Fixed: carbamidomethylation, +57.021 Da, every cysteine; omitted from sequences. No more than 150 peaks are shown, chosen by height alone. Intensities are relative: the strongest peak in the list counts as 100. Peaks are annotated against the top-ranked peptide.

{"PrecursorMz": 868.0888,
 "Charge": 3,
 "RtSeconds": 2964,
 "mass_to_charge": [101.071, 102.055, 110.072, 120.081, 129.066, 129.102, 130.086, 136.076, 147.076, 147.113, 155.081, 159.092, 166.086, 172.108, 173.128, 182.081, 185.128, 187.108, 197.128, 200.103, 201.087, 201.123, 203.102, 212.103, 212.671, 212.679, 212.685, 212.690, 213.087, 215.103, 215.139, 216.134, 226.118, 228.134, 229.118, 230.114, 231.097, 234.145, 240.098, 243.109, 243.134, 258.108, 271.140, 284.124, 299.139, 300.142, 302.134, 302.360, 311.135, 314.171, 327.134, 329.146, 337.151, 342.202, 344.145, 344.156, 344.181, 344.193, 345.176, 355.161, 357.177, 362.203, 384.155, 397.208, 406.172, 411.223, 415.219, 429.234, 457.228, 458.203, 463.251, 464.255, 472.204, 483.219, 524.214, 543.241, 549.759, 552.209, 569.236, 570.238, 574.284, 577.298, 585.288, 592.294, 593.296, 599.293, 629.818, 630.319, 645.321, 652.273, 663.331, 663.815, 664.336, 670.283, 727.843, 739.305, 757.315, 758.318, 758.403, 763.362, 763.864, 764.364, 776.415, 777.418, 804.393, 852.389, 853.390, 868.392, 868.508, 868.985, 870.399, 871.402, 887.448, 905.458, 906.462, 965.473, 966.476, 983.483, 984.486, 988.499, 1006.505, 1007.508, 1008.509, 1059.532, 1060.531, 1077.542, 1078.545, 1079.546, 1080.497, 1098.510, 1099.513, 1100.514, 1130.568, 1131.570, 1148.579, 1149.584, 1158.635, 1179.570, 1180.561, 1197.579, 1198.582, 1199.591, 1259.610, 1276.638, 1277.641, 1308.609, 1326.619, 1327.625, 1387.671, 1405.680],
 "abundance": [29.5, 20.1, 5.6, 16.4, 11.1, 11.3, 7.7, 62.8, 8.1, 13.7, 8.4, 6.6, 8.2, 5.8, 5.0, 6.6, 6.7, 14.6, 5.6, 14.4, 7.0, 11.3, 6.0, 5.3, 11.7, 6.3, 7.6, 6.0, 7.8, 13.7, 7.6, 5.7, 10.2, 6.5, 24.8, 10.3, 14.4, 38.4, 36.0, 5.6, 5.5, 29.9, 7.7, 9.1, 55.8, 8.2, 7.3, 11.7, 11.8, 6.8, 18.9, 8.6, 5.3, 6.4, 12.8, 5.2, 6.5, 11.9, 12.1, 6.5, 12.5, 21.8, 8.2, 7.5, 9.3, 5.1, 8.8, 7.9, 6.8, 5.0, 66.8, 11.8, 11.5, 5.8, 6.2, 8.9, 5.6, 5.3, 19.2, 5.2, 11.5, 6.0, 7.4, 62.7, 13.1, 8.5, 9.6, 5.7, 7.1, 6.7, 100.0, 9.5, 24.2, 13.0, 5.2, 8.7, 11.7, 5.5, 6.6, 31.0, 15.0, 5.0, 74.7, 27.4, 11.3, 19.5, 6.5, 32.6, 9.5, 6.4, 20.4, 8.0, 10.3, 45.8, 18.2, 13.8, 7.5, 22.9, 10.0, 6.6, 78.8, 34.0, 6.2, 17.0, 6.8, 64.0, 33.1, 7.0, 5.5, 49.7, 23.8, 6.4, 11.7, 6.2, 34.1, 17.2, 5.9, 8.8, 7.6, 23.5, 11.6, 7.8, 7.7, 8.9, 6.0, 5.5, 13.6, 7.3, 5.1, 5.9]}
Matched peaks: [(147.113, "y1 +K"), (234.145, "y2 +S"), (362.203, "y3 +Q"), (463.251, "y4 +T"), (592.294, "y5 +E"), (663.331, "y6 +A"), (776.415, "y7 +L"), (905.458, "y8 +E"), (1006.505, "y9 +T"), (1077.542, "y10 +A"), (1148.579, "y11 +A"), (1276.638, "y12 +Q"), (1405.680, "y13 +E"), (327.134, "b2 +YY"), (384.155, "b3 +G"), (569.236, "b5 +GQ"), (670.283, "b6 +T"), (757.315, "b7 +S"), (870.399, "b8 +L"), (983.483, "b9 +L"), (1098.510, "b10 +D"), (1197.579, "b11 +V"), (1326.619, "b12 +E"), (129.102, "y1-H2O"), (130.086, "y1-NH3"), (216.134, "y2-H2O"), (344.193, "y3-H2O"), (345.176, "y3-NH3"), (574.284, "y5-H2O"), (645.321, "y6-H2O"), (758.403, "y7-H2O"), (887.448, "y8-H2O"), (988.499, "y9-H2O"), (1059.532, "y10-H2O"), (1130.568, "y11-H2O"), (1259.610, "y12-NH3"), (629.818, "y12-H2O^2+"), (1387.671, "y13-H2O"), (552.209, "b5-NH3"), (652.273, "b6-H2O"), (739.305, "b7-H2O"), (852.389, "b8-H2O"), (965.473, "b9-H2O"), (1080.497, "b10-H2O"), (1179.570, "b11-H2O"), (1308.609, "b12-H2O"), (299.139, "a2"), (172.108, "int(QA-CO)"), (173.128, "int(SL-CO)"), (185.128, "int(LA)"), (187.108, "int(DV-CO)"), (200.103, "int(QA)"), (201.087, "int(AE)"), (201.123, "int(SL)"), (203.102, "int(TE-CO)"), (212.103, "int(QT-H2O)"), (213.087, "int(TE-H2O)"), (215.103, "int(DV)"), (215.139, "int(EL-CO)"), (229.118, "int(LD)"), (230.114, "int(QT)"), (231.097, "int(TE)"), (240.098, "int(EQ-H2O)"), (243.109, "int(GGQ)"), (243.134, "int(EL)"), (258.108, "int(EQ)"), (271.140, "int(QAA)"), (284.124, "int(ATE-H2O)"), (302.134, "int(ATE)"), (311.135, "int(EQA-H2O)"), (314.171, "int(ELA)"), (329.146, "int(EQA)"), (342.202, "int(LLD)"), (344.145, "int(DVE)"), (344.156, "int(GGQT)"), (344.181, "int(TEL)"), (357.177, "int(VEQ)"), (406.172, "int(YGGQ)"), (415.219, "int(ATEL)"), (429.234, "int(SLLD)"), (457.228, "int(LDVE)"), (472.204, "int(DVEQ)"), (101.071, "Imm-Q"), (102.055, "Imm-E"), (136.076, "Imm-Y"), (300.142, "a2 M+1"), (464.255, "y4 M+1"), (570.238, "b5 M+1"), (593.296, "y5 M+1"), (630.319, "y12-H2O^2+ M+1"), (664.336, "y6 M+1"), (758.318, "b7 M+1"), (777.418, "y7 M+1"), (853.390, "b8-H2O M+1"), (871.402, "b8 M+1"), (906.462, "y8 M+1"), (966.476, "b9-H2O M+1"), (984.486, "b9 M+1"), (1007.508, "y9 M+1"), (1008.509, "y9 M+2"), (1060.531, "y10-H2O M+1"), (1078.545, "y10 M+1"), (1079.546, "y10 M+2"), (1099.513, "b10 M+1"), (1100.514, "b10 M+2"), (1131.570, "y11-H2O M+1"), (1149.584, "y11 M+1"), (1198.582, "b11 M+1"), (1199.591, "b11 M+2"), (1277.641, "y12 M+1"), (1327.625, "b12 M+1")]
Call: YYGGQTSLLDVEQAATELAETQSK
P(correct): 99%
Modifications: none
Elemental formula: C112H176N28O43
Precursor error: -0.0 ppm
Share of listed intensity explained: 84%
Precursor neutral mass: 2601.245 Da

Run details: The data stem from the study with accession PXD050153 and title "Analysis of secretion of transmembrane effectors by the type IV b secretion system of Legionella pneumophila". Sample from Legionella pneumophila. The protein sample was treated with trypsin for digestion. The measurements used Q Exactive as the mass spectrometer and HCD for fragmentation.